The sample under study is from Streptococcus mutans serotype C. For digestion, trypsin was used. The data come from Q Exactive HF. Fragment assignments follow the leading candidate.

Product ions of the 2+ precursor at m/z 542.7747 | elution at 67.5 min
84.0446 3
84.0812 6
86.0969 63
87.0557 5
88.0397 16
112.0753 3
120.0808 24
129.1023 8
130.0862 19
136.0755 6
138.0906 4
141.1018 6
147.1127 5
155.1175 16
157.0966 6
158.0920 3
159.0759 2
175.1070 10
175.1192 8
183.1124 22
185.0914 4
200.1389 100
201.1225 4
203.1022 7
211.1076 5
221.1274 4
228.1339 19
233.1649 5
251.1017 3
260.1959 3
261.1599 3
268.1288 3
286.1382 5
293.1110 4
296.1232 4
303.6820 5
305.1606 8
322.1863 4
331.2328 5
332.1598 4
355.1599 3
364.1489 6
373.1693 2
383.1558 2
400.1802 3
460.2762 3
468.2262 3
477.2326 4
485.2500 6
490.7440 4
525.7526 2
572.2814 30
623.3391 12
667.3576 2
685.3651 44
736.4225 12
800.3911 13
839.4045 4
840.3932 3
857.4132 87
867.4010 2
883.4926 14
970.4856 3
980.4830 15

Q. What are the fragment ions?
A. 175.1192 = y1 +R, 322.1863 = y2 +F, 485.2500 = y3 +Y, 572.2814 = y4 +S, 685.3651 = y5 +I, 800.3911 = y6 +D, 857.4132 = y7 +G, 228.1339 = b2 +NL, 400.1802 = b4 +GD, 158.0920 = y1-NH3, 305.1606 = y2-NH3, 468.2262 = y3-NH3, 667.3576 = y5-H2O, 839.4045 = y7-H2O, 840.3932 = y7-NH3, 211.1076 = b2-NH3, 268.1288 = b3-NH3, 383.1558 = b4-NH3, 87.0557 = a1, 200.1389 = a2, 183.1124 = int IS-H2O, 201.1225 = int IS, 251.1017 = int SY, 286.1382 = int LGD, 373.1693 = int GDIS, 86.0969 = immonium L/I, 88.0397 = immonium D, 120.0808 = immonium F, 136.0755 = immonium Y

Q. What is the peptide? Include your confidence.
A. NLGDISYFR (prob. 0.99)

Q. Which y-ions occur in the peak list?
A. y1, y2, y3, y4, y5, y6 and y7.

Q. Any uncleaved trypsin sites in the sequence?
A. No missed cleavages.